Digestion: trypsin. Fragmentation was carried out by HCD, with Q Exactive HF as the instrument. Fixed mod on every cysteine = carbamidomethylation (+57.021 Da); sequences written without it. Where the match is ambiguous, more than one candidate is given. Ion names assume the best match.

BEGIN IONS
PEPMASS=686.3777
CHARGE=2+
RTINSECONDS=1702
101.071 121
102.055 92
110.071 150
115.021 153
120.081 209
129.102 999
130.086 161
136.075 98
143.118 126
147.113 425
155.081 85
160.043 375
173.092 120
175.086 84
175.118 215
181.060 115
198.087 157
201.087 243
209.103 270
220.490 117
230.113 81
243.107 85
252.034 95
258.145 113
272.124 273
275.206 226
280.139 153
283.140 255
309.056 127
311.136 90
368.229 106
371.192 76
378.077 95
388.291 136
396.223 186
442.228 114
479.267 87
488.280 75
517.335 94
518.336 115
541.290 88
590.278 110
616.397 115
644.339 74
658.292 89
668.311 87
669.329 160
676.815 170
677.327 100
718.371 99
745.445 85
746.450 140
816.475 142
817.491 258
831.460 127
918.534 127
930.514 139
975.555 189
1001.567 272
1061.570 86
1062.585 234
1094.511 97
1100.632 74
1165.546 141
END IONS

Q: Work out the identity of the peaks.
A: 147.113 y1, 590.278 y5, 718.371 y6, 831.460 y7, 930.514 y8, 1001.567 y9, 1100.632 y10, 201.087 b2, 272.124 b3, 371.192 b4, 442.228 b5, 541.290 b6, 129.102 y1-H2O, 130.086 y1-NH3, 258.145 y2-H2O, 173.092 a2, 101.071 immonium Q, 102.055 immonium E

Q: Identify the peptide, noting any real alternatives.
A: AEAVAVLKGEQEK
Probability: 99%

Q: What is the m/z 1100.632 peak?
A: m/z 1100.632 is identified as y10, representing the last 10 residues (VAVLKGEQEK), charge 1+.